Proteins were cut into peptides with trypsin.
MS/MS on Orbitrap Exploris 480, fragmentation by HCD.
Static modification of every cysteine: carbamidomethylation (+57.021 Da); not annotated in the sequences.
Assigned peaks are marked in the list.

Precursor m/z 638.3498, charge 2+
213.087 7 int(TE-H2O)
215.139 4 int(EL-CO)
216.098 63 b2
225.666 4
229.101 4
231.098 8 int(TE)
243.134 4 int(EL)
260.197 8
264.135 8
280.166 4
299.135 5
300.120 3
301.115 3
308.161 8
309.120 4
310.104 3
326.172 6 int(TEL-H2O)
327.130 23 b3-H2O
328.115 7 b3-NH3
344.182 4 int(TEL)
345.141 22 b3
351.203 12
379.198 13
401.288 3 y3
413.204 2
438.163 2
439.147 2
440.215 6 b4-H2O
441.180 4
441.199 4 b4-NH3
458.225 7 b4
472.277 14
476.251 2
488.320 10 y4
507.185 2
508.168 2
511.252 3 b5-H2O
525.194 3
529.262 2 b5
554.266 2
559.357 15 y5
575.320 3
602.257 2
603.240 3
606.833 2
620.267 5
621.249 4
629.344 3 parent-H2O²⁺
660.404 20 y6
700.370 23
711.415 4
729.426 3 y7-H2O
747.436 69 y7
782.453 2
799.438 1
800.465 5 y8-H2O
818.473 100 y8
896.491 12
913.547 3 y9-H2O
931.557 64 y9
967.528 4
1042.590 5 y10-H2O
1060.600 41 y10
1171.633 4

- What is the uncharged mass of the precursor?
  By the relation M = (m/z − 1.00728) × 2, M is 1274.685 Da.

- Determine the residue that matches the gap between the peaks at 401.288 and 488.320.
  A gap of 87.032 fits serine (S), residue mass 87.032.

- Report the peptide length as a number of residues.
  Number of residues: 12.

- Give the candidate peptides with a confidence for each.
  NTELASTASLLR (0.99)

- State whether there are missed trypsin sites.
  None present.

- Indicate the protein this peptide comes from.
  Transcription factor JunD (JUND, P17535), residues 307 to 318.

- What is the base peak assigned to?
  m/z 818.473 represents y8, namely the last 8 residues (ASTASLLR), charge 1+.